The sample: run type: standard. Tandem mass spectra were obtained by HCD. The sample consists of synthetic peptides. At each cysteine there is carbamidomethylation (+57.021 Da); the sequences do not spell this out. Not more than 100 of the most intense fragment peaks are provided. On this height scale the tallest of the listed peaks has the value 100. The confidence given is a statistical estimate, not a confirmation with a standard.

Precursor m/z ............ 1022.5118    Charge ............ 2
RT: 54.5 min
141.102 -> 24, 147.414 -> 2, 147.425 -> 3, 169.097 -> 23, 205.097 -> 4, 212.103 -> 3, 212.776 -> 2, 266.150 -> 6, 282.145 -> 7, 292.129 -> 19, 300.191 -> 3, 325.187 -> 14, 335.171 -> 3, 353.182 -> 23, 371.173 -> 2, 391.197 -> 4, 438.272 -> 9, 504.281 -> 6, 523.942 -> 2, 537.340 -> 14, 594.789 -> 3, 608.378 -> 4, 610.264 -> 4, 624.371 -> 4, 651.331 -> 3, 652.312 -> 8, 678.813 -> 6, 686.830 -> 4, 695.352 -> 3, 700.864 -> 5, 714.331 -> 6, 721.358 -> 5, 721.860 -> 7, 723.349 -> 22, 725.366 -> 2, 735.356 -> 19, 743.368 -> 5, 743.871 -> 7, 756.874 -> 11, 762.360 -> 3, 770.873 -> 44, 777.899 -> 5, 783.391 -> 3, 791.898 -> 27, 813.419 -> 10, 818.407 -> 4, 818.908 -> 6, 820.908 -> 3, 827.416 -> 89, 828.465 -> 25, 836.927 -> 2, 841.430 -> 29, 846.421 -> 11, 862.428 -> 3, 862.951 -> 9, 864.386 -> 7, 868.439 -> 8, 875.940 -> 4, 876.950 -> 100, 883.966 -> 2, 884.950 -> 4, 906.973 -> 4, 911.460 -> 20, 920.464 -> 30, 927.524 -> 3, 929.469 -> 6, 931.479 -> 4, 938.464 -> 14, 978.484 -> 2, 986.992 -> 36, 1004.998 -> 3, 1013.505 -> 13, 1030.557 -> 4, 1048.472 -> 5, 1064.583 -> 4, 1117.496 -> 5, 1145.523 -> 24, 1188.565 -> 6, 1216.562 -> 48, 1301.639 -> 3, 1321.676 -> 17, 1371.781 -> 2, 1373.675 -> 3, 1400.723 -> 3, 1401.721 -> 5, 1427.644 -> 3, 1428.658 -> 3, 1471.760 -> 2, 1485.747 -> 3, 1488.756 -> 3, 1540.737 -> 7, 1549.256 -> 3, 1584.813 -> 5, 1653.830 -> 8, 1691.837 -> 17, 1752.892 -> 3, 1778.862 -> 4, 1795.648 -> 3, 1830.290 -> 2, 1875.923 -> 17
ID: APPSPCLPCHVPNILVSW
Chance of being right: 0.99
Modified residues: only the fixed ones | Elemental formula: C93H142N24O24S2 | Calculated mass: 2043.0070 Da | Precursor mass error: +1.0 ppm | Intensity explained: 73% | Measured neutral mass: 2043.009 Da | Order taken from the database: P5-C6, P8-C9, P12-N13
Peaks accounted for:
m/z 876.950: b16^2+
m/z 827.416: b15^2+
m/z 1216.562: b11
m/z 770.873: b14^2+
m/z 986.992: y17^2+
m/z 920.464: b17^2+
m/z 828.465: y7
m/z 141.102: a2
m/z 169.097: b2
m/z 353.182: b4
m/z 723.349: b7
m/z 911.460: b17-H2O^2+
m/z 292.129: y2
m/z 1321.676: y11
m/z 1875.923: y16
m/z 1691.837: y14
m/z 537.340: int(PNILV)
m/z 325.187: a4
m/z 938.464: y16^2+
m/z 1013.505: precursor-H2O^2+
m/z 846.421: y14^2+
m/z 438.272: int(PNIL)
m/z 1653.830: b15
m/z 652.312: int(PPSPCL)
m/z 868.439: b16-NH3^2+
m/z 1540.737: b14
m/z 282.145: int(PPS)
m/z 266.150: b3
m/z 1188.565: a11
m/z 504.281: y4
m/z 714.331: b13^2+
m/z 929.469: y16-H2O^2+
m/z 818.908: b15-NH3^2+
m/z 1117.496: b10
m/z 205.097: y1
m/z 391.197: y3
m/z 624.371: int(PNILVS)
m/z 1778.862: y15
m/z 818.407: b15-H2O^2+
m/z 610.264: b6
m/z 1064.583: y9
m/z 927.524: y8
m/z 1752.892: b16
m/z 695.352: a7
m/z 335.171: b4-H2O
m/z 212.103: int(PN)
m/z 1428.658: b13 M+1
m/z 762.360: b14-NH3^2+
m/z 300.191: int(LVS)
m/z 1427.644: b13
m/z 978.484: y17-NH3^2+
m/z 371.173: int(PCL)